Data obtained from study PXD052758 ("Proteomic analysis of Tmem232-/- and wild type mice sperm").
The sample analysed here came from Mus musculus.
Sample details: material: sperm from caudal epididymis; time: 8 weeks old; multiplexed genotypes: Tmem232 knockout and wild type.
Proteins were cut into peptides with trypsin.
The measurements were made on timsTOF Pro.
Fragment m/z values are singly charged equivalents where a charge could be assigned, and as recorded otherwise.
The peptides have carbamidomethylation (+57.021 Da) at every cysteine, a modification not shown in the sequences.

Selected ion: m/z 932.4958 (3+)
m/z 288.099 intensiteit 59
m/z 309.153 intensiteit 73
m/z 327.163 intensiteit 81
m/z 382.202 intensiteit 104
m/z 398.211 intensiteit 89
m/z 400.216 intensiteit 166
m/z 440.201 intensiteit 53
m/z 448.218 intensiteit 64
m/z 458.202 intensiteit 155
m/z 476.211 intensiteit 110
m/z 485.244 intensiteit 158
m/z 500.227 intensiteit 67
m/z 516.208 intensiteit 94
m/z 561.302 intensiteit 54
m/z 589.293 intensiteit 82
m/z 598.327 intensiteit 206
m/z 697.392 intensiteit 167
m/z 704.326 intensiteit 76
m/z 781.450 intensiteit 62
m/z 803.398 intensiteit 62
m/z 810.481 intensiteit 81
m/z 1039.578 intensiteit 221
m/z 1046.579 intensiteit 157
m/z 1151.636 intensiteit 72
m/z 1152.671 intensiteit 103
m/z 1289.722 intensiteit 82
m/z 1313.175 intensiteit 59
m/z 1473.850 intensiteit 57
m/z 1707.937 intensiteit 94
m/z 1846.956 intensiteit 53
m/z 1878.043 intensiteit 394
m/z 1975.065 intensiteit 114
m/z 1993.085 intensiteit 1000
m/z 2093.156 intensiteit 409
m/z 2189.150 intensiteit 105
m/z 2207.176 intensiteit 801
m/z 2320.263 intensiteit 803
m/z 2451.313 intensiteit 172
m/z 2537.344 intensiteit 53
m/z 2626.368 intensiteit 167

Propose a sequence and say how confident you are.
GISSMLDVN(deam)GLFSLAHITQLVLSHNK - 95%

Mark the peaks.
  398.211 y3
  485.244 y4
  598.327 y5
  697.392 y6
  810.481 y7
  1039.578 y9
  1152.671 y10
  1289.722 y11
  1473.850 y13
  1707.937 y15
  1878.043 y17
  1993.085 y18
  1046.579 y19^2
  2207.176 y20
  2320.263 y21
  2451.313 y22
  1313.175 y24^2
  476.211 b5
  589.293 b6
  704.326 b7
  803.398 b8
  1975.065 y18-18
  2189.150 y20-18
  1151.636 y21-18^2
  327.163 b4-18
  458.202 b5-18
  448.218 a5
  561.302 a6

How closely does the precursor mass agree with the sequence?
The error is -1.1 ppm, given a calculated m/z of 932.4969.